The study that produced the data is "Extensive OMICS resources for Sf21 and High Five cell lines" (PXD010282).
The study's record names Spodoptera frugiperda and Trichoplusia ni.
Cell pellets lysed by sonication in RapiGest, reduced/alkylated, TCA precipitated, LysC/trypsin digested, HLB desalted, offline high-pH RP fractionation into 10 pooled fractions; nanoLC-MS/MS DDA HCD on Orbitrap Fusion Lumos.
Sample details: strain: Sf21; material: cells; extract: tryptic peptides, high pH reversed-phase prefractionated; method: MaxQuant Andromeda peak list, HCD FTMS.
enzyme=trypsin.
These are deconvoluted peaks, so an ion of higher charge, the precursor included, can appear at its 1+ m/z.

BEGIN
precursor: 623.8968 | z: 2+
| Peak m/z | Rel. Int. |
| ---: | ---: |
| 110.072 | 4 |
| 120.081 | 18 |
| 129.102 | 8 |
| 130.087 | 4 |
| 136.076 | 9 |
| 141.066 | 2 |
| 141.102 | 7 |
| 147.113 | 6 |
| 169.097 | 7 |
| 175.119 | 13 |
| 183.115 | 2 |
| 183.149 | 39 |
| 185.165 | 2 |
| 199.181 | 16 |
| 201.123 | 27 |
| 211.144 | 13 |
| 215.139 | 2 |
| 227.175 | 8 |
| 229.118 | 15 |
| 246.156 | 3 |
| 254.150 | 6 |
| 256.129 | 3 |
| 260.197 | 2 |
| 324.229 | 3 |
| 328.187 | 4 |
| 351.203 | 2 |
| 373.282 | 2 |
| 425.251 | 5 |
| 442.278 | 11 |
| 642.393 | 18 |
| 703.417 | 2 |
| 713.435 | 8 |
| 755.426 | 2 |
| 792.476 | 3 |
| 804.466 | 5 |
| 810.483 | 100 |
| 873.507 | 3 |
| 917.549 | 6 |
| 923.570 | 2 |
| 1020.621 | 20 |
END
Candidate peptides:
* LIPIPASLPGIR: 99%
Error: -1.5 ppm
Explained intensity: 73%
Bonds covered: 7 of 11
Measured neutral mass: 1245.779 Da
Assigned peaks:
y1: 175.119
y4: 442.278
y6: 642.393
y7: 713.435
y8: 810.483
y9: 923.570
y10: 1020.621
b2: 227.175
b3: 324.229
y4-NH3: 425.251
y8-H2O: 792.476
a2: 199.181
internal PA-CO: 141.102
internal PA: 169.097
internal IP-CO: 183.149
internal SL: 201.123
internal IP: 211.144
internal PAS: 256.129